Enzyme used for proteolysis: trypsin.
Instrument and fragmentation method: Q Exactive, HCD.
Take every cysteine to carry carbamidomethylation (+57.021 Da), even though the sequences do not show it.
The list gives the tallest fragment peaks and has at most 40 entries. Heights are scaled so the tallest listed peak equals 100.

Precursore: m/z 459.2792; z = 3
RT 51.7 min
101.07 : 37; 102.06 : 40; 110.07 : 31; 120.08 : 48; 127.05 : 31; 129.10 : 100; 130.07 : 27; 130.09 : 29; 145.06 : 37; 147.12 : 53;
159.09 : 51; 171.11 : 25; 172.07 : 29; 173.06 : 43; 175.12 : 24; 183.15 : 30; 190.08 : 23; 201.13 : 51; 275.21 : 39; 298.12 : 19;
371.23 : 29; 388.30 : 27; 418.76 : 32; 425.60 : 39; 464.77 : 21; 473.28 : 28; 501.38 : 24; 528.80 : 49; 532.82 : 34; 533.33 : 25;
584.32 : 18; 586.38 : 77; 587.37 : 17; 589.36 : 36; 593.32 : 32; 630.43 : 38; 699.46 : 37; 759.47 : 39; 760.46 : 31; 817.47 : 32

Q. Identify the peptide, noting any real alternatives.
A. TPIVEHLGLQIR (prob. 99%)

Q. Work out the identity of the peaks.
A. {"175.12": "y1", "586.38": "y5", "699.46": "y6", "418.76": "y7^2", "532.82": "y9^2", "589.36": "y10^2", "425.60": "y11^3", "171.11": "a2", "101.07": "imm. Q", "102.06": "imm. E", "110.07": "imm. H"}